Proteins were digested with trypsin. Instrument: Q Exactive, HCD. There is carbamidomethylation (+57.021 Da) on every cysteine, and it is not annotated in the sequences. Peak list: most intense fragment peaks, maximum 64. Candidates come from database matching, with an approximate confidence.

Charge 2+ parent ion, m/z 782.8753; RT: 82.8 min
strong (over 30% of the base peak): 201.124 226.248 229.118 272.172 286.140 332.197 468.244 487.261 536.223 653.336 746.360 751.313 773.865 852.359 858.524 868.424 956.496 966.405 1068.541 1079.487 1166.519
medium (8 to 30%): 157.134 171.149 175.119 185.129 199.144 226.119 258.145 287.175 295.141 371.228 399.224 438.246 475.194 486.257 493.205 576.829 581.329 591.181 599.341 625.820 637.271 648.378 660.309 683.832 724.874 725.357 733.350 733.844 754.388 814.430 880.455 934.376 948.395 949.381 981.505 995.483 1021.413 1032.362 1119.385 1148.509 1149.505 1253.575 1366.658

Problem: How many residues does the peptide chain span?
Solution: The peptide has 14 residues.

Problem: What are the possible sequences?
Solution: {"DLGLSLNTPS[Phospho]PNTR": "99%"}

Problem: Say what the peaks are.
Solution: y1 = 175.119, a2 = 201.124, b2 = 229.118, a3 = 258.145, b3 = 286.140, a4 = 371.228, b4 = 399.224, b5-H2O = 468.244, y8-NH3²⁺ = 475.194, b5 = 486.257, y4 = 487.261, b6-H2O = 581.329, b6 = 599.341, y6-H3PO4 = 653.336, y12-NH3²⁺ = 660.309, y13²⁺ = 725.357, y6 = 751.313, y7-H3PO4 = 754.388, precursor-H2O²⁺ = 773.865, b8 = 814.430, y7 = 852.359, y8-H3PO4 = 868.424, y8-H2O = 948.395, y8-NH3 = 949.381, y8 = 966.405, y9-H3PO4 = 981.505, y10-H3PO4 = 1068.541, y9 = 1079.487, y10-H2O = 1148.509, y10-H2O+i = 1149.505, y10 = 1166.519

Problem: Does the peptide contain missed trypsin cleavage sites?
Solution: None were missed.

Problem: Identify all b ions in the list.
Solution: b2, b3, b4, b5, b6 and b8.

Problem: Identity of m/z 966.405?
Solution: m/z 966.405 is y8: the last 8 residues (NTPSPNTR), charge 1+.